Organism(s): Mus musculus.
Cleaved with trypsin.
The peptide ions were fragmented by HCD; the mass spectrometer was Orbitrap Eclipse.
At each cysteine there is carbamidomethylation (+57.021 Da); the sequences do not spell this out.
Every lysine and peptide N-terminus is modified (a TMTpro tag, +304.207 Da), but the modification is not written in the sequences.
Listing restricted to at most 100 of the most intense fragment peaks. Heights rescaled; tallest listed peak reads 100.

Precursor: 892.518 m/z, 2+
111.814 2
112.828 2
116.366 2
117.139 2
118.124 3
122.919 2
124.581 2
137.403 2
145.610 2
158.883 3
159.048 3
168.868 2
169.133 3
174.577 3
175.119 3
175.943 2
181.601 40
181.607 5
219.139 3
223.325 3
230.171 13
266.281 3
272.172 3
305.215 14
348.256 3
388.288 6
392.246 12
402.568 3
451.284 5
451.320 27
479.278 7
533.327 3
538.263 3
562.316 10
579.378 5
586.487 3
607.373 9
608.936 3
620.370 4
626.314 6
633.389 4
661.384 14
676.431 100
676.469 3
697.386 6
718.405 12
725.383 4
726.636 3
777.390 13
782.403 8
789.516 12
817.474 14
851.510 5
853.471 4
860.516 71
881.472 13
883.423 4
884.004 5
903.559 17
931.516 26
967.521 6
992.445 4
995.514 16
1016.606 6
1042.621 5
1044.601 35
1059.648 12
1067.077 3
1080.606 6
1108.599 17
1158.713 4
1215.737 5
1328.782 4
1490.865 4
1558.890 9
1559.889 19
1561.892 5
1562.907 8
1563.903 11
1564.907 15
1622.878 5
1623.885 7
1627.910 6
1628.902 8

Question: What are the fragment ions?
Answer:
451.320 y1 +K
579.378 y2 +Q
676.431 y3 +P
789.516 y4 +L
903.559 y5 +N
1059.648 y7 +GV
1158.713 y8 +V
392.246 b1 +S
479.278 b2 +S
626.314 b3 +M(+15.99)
725.383 b4 +V
782.403 b5 +G
881.472 b6 +V
995.514 b7 +N
1108.599 b8 +L
1042.621 y7-NH3
1328.782 y10-CH4SO
562.316 b3-CH4SO
661.384 b4-CH4SO
718.405 b5-CH4SO
817.474 b6-CH4SO
931.516 b7-CH4SO
1044.601 b8-CH4SO
451.284 a2
697.386 a4
967.521 a7
1080.606 a8
860.516 precursor-CH4SO 2+
884.004 precursor-NH3 2+
305.215 tag ion

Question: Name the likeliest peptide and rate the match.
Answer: SSM(+15.99)VGVNLPQK
Probability correct: 0.99

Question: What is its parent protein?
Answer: Phosphoglycerate kinase 1 (Pgk1, P09411), residues 174 to 184.

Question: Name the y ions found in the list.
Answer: y1, y2, y3, y4, y5, y7 and y8.

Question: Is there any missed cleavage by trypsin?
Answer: Zero missed sites.